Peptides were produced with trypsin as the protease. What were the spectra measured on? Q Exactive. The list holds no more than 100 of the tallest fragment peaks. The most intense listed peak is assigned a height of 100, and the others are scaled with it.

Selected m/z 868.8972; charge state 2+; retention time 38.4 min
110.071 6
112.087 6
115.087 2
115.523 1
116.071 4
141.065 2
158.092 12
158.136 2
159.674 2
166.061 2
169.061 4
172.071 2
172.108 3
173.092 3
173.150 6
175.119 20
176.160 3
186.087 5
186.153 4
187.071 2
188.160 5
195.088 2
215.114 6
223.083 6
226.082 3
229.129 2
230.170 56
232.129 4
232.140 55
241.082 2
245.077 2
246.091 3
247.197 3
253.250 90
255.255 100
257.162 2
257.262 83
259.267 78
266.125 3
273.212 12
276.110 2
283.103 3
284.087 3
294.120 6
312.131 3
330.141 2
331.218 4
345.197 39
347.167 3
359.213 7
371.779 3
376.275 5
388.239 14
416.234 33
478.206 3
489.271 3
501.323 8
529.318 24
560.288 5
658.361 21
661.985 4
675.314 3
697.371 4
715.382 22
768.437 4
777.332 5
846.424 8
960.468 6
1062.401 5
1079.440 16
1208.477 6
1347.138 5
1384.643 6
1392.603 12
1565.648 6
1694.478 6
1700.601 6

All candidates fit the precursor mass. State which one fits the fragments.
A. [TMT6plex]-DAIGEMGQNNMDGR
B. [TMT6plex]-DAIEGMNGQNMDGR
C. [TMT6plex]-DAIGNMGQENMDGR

Option B. The b and y ion matches total 11 for A, 15 for B and 9 for C.

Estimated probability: 99%
Peak identities: 112.087 imm(R-NH3) | 158.092 y1-NH3 | 175.119 y1 | 215.114 y2-NH3 | 230.170 intact tag | 232.140 y2 | 330.141 y3-NH3 | 345.197 b1 | 347.167 y3 | 388.239 a2 | 416.234 b2 | 478.206 y4 | 501.323 a3 | 529.318 b3 | 658.361 b4 | 697.371 b5-H2O | 715.382 b5 | 777.332 y7 | 846.424 b6 | 960.468 b7 | 1062.401 y10-NH3 | 1079.440 y10 | 1208.477 y11 | 1392.603 y13